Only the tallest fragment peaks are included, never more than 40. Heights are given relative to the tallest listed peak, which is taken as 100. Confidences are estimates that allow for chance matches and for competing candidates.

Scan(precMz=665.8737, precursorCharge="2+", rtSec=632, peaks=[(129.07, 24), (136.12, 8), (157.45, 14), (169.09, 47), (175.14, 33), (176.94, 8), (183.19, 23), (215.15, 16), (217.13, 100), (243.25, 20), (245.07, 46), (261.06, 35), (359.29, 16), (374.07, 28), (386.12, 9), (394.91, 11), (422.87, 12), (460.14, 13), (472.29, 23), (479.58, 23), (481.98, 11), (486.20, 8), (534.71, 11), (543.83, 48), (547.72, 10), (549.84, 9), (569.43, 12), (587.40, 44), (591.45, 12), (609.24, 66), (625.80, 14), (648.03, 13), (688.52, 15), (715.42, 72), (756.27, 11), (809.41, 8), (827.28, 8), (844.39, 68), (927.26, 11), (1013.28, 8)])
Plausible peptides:
1) IMELEKDLALR	0.99
Precursor error: +0.2 ppm
Bond coverage: 9 of 10
Neutral mass: 1329.733 Da
Stretches of unproven order: A9-L10
Peaks accounted for: [(175.14, "y1"), (359.29, "y3"), (472.29, "y4"), (587.40, "y5"), (715.42, "y6"), (844.39, "y7"), (422.87, "y7^2"), (479.58, "y8^2"), (543.83, "y9^2"), (609.24, "y10^2"), (245.07, "b2"), (374.07, "b3"), (217.13, "a2")]

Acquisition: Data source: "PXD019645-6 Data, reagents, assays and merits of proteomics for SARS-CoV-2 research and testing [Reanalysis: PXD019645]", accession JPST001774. Cell line lysates digested to peptides, analysed on an Orbitrap Fusion Lumos; includes stable isotope labelled and PRM assays; these runs are reprocessed search results. The protease here was trypsin. Acquisition was done on Orbitrap Fusion Lumos. Fragment masses are of low resolution, good to about 0.5 m/z.